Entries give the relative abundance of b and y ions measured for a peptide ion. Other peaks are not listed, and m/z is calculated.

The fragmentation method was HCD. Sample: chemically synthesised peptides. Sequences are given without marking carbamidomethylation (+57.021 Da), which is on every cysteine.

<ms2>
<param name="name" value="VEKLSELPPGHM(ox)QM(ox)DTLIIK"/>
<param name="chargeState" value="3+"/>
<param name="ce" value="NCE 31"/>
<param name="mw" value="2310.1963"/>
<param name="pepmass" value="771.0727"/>
<peaks>
<ion mz="147.1128" intensity="326" ann="y1"/>
<ion mz="229.1183" intensity="150" ann="b2"/>
<ion mz="260.1969" intensity="330" ann="y2"/>
<ion mz="357.2133" intensity="133" ann="b3"/>
<ion mz="373.2809" intensity="56" ann="y3"/>
<ion mz="470.2973" intensity="368" ann="b4"/>
<ion mz="557.3293" intensity="55" ann="b5"/>
<ion mz="587.4127" intensity="83" ann="y5"/>
<ion mz="686.3719" intensity="84" ann="b6"/>
<ion mz="708.3547" intensity="96" ann="y12^2"/>
<ion mz="756.8811" intensity="1000" ann="y13^2"/>
<ion mz="799.4560" intensity="190" ann="b7"/>
<ion mz="813.4231" intensity="161" ann="y14^2"/>
<ion mz="913.4266" intensity="78" ann="b16^2"/>
<ion mz="921.4604" intensity="271" ann="y16^2"/>
<ion mz="978.0024" intensity="105" ann="y17^2"/>
<ion mz="1124.5690" intensity="69" ann="y9"/>
<ion mz="1415.7021" intensity="94" ann="y12"/>
</peaks>
</ms2>

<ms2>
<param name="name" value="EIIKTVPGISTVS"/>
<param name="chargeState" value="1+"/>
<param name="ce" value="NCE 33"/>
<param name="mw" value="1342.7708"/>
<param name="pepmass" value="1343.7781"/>
<peaks>
<ion mz="205.1183" intensity="31" ann="y2"/>
<ion mz="243.1339" intensity="475" ann="b2"/>
<ion mz="356.2180" intensity="169" ann="b3"/>
<ion mz="484.3130" intensity="187" ann="b4"/>
<ion mz="585.3607" intensity="517" ann="b5"/>
<ion mz="660.3563" intensity="1000" ann="y7"/>
<ion mz="684.4291" intensity="286" ann="b6"/>
<ion mz="759.4247" intensity="83" ann="y8"/>
<ion mz="951.5873" intensity="39" ann="b9"/>
<ion mz="988.5673" intensity="68" ann="y10"/>
</peaks>
</ms2>

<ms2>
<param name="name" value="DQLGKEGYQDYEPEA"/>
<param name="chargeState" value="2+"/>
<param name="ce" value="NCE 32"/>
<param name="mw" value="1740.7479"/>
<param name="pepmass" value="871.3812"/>
<peaks>
<ion mz="219.0975" intensity="67" ann="y2"/>
<ion mz="244.0928" intensity="216" ann="b2"/>
<ion mz="316.1503" intensity="1000" ann="y3"/>
<ion mz="357.1768" intensity="46" ann="b3"/>
<ion mz="414.1983" intensity="24" ann="b4"/>
<ion mz="445.1929" intensity="24" ann="y4"/>
<ion mz="542.2933" intensity="16" ann="b5"/>
<ion mz="567.7567" intensity="16" ann="b10^2"/>
<ion mz="671.3359" intensity="52" ann="b6"/>
<ion mz="723.2832" intensity="2" ann="y6"/>
<ion mz="728.3574" intensity="16" ann="b7"/>
<ion mz="891.4207" intensity="60" ann="b8"/>
<ion mz="1014.4051" intensity="10" ann="y8"/>
<ion mz="1019.4792" intensity="28" ann="b9"/>
<ion mz="1071.4265" intensity="36" ann="y9"/>
<ion mz="1134.5062" intensity="69" ann="b10"/>
<ion mz="1297.5696" intensity="28" ann="b11"/>
<ion mz="1328.5641" intensity="3" ann="y11"/>
<ion mz="1385.5856" intensity="16" ann="y12"/>
<ion mz="1426.6121" intensity="111" ann="b12"/>
<ion mz="1498.6697" intensity="6" ann="y13"/>
</peaks>
</ms2>

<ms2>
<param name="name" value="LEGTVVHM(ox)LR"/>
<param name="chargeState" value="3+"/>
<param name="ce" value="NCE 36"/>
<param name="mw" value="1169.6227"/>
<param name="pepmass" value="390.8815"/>
<peaks>
<ion mz="175.1190" intensity="640" ann="y1"/>
<ion mz="243.1339" intensity="190" ann="b2"/>
<ion mz="286.6523" intensity="681" ann="y4^2"/>
<ion mz="288.2030" intensity="406" ann="y2"/>
<ion mz="336.1865" intensity="260" ann="y5^2"/>
<ion mz="385.7207" intensity="55" ann="y6^2"/>
<ion mz="435.2384" intensity="432" ann="y3"/>
<ion mz="436.2446" intensity="96" ann="y7^2"/>
<ion mz="572.2973" intensity="1000" ann="y4"/>
<ion mz="671.3657" intensity="567" ann="y5"/>
<ion mz="770.4341" intensity="120" ann="y6"/>
</peaks>
</ms2>